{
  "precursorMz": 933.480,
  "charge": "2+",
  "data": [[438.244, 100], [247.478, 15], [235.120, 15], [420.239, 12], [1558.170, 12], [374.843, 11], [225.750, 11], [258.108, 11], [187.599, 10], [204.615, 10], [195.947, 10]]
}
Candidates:
* EQQGTTAIGMNIAIPHGK: toss-up, 60%
Interpreted peaks:
235.120,internal PH
258.108,b_2
438.244,y_4

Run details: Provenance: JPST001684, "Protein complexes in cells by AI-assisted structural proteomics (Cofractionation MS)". Organism: Bacillus subtilis subsp. subtilis str. 168. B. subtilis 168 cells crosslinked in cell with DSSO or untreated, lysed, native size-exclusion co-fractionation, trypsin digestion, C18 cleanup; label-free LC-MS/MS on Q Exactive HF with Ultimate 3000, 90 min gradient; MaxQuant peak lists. Sample details: strain: 168. For digestion, trypsin was used.